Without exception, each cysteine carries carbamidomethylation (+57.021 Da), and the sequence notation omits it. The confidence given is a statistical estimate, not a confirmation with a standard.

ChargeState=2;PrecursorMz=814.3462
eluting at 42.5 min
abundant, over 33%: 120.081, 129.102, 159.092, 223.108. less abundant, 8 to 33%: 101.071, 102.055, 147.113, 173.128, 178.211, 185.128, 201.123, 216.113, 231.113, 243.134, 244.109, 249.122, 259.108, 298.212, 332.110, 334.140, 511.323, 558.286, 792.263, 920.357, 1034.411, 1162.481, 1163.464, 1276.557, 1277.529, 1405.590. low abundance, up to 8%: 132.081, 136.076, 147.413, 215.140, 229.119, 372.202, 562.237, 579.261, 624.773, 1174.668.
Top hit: GWKWGGCSEDIEFG
Probability: 0.90
Mods: only the fixed ones
Explained intensity: 55%
Order taken from the database: G1-W2, G5-D10, F13-G14
Assignments: 102.055 is imm. E | 120.081 is imm. F | 159.092 is imm. W | 201.123 is int. DI-CO | 215.140 is int. IE-CO | 216.113 is a2 | 223.108 is y2 | 229.119 is int. DI | 243.134 is int. IE | 244.109 is b2 | 332.110 is int. SED | 334.140 is y3-H2O | 372.202 is b3 | 558.286 is b4 | 1163.464 is b10 | 1276.557 is b11 | 1405.590 is b12

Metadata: Recorded for this sample: run type: standard; material: synthetic tryptic peptide pool. Acquired on Orbitrap Fusion ETD with HCD. Origin: chemical peptide synthesis.